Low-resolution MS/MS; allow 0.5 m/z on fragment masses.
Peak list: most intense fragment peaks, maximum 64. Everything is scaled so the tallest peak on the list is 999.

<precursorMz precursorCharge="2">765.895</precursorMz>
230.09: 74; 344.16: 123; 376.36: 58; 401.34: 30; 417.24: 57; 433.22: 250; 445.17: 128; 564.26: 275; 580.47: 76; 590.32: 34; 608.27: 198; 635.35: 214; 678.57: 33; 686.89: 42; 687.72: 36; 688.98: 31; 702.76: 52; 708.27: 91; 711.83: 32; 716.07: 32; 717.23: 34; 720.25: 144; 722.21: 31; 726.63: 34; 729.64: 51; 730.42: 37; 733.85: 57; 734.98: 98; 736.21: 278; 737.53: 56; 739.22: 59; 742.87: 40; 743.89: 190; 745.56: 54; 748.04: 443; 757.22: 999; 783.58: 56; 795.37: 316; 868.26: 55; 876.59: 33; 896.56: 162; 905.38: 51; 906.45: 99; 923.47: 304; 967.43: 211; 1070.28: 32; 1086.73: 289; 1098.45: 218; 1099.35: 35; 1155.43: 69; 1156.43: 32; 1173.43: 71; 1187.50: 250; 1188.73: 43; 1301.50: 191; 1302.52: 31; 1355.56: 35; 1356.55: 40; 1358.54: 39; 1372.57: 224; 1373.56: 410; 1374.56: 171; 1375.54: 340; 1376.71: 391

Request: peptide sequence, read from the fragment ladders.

The precursor m/z of 765.895 at charge 2+ translates to a neutral mass of 1529.775 Da.

Stepping through the y ions from the C-terminus, beginning from water plus a proton (19.018):
y1 376.36: +357.34 = K(+229.16)
y2 433.22: +56.86 = G
y3 564.26: +131.04 = M
y4 635.35: +71.09 = A
y5 795.37: +160.02 = C(+57.02)
y6 923.47: +128.10 = Q
y8 1187.50: +264.03 = a gap that may be T + Y (this step gives no order)
Interval from the last y ion to the full peptide (MH+): 343.28 = N with the terminal +229.16

In the b series, reading runs from the N-terminus and begins at a proton (1.007):
b1 344.16: +343.15 = N with the terminal +229.16
b2 445.17: +101.01 = T
b3 608.27: +163.10 = Y
b4 736.21: +127.94 = Q
b5 896.56: +160.35 = C(+57.02)
b6 967.43: +70.87 = A
b7 1098.45: +131.02 = M
b8 1155.43: +56.98 = G
From the final b ion to the whole peptide (MH+ minus water): 357.34 = K(+229.16)

Peptide: (tmt)-NTYQC(cam)AMGK(tmt) | calculated mass: 1529.774 Da.

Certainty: 99%
Peak labels: b1 344.16 | y1 376.36 | a2 417.24 | y2 433.22 | b2 445.17 | y3 564.26 | b3-H2O 590.32 | b3 608.27 | y4 635.35 | b4 736.21 | p-H2O^2 757.22 | y5 795.37 | b5 896.56 | y6-H2O 905.38 | y6-NH3 906.45 | y6 923.47 | b6 967.43 | b7 1098.45 | b7+i 1099.35 | b8 1155.43 | b8+i 1156.43 | y8 1187.50